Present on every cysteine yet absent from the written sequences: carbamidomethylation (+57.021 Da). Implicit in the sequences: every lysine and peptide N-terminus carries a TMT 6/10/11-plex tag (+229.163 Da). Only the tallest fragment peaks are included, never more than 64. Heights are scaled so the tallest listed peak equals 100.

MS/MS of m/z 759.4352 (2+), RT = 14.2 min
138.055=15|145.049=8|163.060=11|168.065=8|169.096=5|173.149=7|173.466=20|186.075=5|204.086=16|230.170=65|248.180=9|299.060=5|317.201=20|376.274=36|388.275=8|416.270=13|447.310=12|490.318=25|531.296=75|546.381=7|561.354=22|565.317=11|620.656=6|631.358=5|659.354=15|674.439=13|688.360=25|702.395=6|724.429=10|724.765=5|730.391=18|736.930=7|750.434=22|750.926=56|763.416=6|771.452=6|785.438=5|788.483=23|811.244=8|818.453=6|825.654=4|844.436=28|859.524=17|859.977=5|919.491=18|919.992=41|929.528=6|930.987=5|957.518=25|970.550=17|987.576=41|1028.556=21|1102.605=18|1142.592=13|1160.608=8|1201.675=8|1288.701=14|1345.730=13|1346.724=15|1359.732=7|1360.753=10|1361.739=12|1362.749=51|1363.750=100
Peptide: SVDQANLANK
Assignment confidence: 99%
Also possible: n/a
Calculated monoisotopic mass: 1516.8615 Da | Intensity explained: 54% | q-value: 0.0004 | Source protein: 5'-3' exoribonuclease (CTHT_0008830, G0S058) | Residues: 485-494 | Organism: Chaetomium thermophilum | Neutral mass: 1516.856 Da
Interpreted peaks: 376.274 (y1), 490.318 (y2), 561.354 (y3), 674.439 (y4), 788.483 (y5), 859.524 (y6), 987.576 (y7), 1102.605 (y8), 1201.675 (y9), 317.201 (b1), 416.270 (b2), 531.296 (b3), 659.354 (b4), 730.391 (b5), 844.436 (b6), 957.518 (b7), 1028.556 (b8), 1142.592 (b9), 771.452 (y5-NH3), 970.550 (y7-NH3), 388.275 (a2), 631.358 (a4), 702.395 (a5), 929.528 (a7), 750.434 (parent-H2O++), 750.926 (parent-NH3++), 230.170 (intact tag)

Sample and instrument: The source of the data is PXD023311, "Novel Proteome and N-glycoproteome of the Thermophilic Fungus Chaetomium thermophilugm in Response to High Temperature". This one is from Thermochaetoides thermophila. The sample: strain: CGMCC 3.17990; material: mycelium; medium: CCM medium; time: 3 days growth; temperature: 30, 50 and 55 °C mixed in one TMT set; fraction: 2. The protease used was trypsin. Mass spectrometer: Q Exactive Plus. Fragmentation method: HCD.